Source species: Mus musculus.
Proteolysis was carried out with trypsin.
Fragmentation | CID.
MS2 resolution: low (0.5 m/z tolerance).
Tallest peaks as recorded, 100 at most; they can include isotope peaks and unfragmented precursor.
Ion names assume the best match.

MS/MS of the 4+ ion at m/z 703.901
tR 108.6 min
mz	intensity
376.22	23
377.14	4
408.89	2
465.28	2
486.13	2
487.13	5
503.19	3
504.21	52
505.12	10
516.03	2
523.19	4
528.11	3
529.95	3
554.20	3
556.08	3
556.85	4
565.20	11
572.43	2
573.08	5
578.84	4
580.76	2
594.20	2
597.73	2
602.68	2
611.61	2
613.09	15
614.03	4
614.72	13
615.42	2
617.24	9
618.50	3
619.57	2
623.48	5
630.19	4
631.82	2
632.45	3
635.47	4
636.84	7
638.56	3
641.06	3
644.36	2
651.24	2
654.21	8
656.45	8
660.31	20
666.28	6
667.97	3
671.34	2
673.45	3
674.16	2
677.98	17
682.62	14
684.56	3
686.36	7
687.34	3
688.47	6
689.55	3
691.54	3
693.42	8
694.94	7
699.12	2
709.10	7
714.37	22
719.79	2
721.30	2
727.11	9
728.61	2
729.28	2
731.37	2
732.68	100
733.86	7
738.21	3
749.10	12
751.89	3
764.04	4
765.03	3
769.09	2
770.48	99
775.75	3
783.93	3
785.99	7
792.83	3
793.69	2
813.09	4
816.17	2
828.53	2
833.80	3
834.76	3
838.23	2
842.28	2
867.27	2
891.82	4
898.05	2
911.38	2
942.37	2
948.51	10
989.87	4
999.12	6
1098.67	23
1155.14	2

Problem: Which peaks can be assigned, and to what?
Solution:
| m/z | ion |
|---|---|
| 770.48 | b13^2+ or b20^3+ |
| 504.21 | y2 |
| 1098.67 | b19^2+ |
| 376.22 | y1 |
| 714.37 | b12^2+ |
| 614.72 | b10^2+ |
| 565.20 | b9^2+ |
| 505.12 | y2 isotope |
| 948.51 | b16^2+ |
| 617.24 | y3 |
| 688.47 | y4 |
| 377.14 | y1 isotope |
| 689.55 | y4 isotope |

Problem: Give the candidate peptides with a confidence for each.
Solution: (+229.16)-EEVAGTLEAVQAIQNITQALQK(+229.16)
Conf.: very strong